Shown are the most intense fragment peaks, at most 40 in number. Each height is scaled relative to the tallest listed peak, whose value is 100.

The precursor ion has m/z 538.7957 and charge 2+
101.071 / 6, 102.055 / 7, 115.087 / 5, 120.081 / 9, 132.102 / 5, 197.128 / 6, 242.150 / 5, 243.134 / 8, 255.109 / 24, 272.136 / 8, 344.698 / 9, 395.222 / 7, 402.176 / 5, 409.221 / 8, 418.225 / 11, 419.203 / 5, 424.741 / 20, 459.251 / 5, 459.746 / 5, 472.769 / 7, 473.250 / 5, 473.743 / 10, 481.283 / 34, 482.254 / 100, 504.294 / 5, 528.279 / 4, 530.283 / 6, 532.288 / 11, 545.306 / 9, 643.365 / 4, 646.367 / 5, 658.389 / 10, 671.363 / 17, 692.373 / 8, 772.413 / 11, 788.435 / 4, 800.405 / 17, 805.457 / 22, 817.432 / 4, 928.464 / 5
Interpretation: DRFLREQI
Probability correct: 99%
Close rivals: none close
Chemical formula: C47H77N15O14; Monoisotopic mass: 1075.5774 Da; Explained intensity: 57%; Bonds covered: 7 of 7; From protein: La-related protein 7 (LARP7, Q4G0J3); Position in protein: 54-61; Organism: Homo sapiens; Neutral mass: 1075.577 Da; Residues whose order the peaks leave open: none
Marked peaks: 132.102 [y1]; 545.306 [y4]; 658.389 [y5]; 805.457 [y6]; 481.283 [y7^2]; 272.136 [b2]; 419.203 [b3]; 532.288 [b4]; 344.698 [b5^2]; 817.432 [b6]; 409.221 [b6^2]; 473.250 [b7^2]; 242.150 [y2-H2O]; 243.134 [y2-NH3]; 528.279 [y4-NH3]; 788.435 [y6-NH3]; 472.769 [y7-NH3^2]; 255.109 [b2-NH3]; 402.176 [b3-NH3]; 671.363 [b5-NH3]; 800.405 [b6-NH3]; 928.464 [b7-NH3]; 504.294 [a4]; 530.283 [prec-NH3^2]; 101.071 [imm Q]; 102.055 [imm E]; 120.081 [imm F]

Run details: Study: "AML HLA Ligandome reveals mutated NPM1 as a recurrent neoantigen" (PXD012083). The sample is from Homo sapiens. Sample conditions: material: peripheral blood mononuclear cells; clinical group: acute myeloid leukemia; extract: HLA-bound peptides (immunoprecipitation). The workflow contained no protease digestion step. Dissociation method: HCD.